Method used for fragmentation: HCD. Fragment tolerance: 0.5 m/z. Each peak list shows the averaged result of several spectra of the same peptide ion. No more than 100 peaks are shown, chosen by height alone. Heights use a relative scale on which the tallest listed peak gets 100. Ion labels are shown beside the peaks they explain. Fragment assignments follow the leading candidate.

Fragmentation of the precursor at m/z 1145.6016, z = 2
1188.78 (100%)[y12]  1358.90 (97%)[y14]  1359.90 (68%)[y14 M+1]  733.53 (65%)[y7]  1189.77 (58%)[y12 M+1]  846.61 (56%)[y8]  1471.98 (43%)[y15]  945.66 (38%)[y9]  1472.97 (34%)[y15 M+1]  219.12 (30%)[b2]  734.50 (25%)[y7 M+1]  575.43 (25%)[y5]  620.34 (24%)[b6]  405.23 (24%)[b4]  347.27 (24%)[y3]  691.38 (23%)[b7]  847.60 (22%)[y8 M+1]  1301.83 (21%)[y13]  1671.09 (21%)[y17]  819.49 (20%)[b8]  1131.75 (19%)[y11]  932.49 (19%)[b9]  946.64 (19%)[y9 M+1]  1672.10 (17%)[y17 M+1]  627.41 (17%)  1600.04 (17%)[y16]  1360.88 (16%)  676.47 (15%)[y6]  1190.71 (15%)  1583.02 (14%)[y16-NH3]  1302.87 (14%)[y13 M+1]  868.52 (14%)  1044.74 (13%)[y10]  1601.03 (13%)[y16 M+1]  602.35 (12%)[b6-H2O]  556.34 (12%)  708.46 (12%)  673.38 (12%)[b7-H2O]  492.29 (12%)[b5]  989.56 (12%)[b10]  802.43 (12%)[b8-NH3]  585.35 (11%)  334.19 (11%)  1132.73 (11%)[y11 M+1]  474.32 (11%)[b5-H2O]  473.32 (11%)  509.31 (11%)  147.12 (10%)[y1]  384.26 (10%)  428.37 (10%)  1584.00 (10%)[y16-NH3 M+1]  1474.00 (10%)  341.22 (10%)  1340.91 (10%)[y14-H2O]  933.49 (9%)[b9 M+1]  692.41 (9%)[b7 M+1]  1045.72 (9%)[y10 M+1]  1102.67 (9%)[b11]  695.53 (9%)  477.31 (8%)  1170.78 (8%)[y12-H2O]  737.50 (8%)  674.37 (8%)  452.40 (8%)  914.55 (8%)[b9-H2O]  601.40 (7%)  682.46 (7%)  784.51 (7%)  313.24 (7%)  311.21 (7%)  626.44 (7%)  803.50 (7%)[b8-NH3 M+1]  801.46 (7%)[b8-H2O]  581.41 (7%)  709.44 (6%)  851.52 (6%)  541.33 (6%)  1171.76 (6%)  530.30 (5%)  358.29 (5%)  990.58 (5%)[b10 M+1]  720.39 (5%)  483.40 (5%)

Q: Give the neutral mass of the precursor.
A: 2289.189 Da, found by subtracting 1.00728 from the m/z and multiplying the difference by 2.

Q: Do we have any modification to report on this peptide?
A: Yes. Modification list: oxidation on M2.

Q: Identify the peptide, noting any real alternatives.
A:
#1 AM[Oxidation]ADSQAQLGIGSVVLGTVESLK | very high

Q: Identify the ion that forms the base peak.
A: The peak at m/z 1188.78 is the ion y12, which here means the last 12 residues (GSVVLGTVESLK), charge 1+.

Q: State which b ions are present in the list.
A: b2, b4, b5, b6, b7, b8, b9, b10 and b11.